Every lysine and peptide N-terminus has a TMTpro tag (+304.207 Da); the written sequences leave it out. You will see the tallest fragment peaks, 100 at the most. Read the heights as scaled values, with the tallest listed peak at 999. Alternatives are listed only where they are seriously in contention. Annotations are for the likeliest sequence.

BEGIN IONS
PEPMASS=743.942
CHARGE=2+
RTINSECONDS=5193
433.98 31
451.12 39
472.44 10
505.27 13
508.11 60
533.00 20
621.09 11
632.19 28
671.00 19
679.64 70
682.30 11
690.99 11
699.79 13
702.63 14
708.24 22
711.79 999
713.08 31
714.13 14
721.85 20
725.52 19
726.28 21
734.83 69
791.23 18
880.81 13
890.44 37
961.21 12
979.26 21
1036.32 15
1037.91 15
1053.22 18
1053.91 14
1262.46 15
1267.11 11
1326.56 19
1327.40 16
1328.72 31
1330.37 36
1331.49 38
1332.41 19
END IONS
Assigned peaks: 451.12 is y1 | 508.11 is y2 | 708.24 is y4 | 533.00 is b2 | 632.19 is b3 | 979.26 is b6 | 734.83 is prec-H2O^2
Suggested sequence: EVVM[Oxidation]SIGK
Conf.: 0.90
Mods: oxidation on M4 | Molecular formula: C53[13C]14H117N11[15N]4O19S | Intensity explained: 14% | Precursor neutral mass: 1485.869 Da

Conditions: Origin (species): Bacillus phage SPO1. The peptides come from proteins digested with trypsin. The instrument in this experiment was Orbitrap Eclipse; ions were fragmented by CID. Low-resolution MS/MS; allow 0.5 m/z on fragment masses.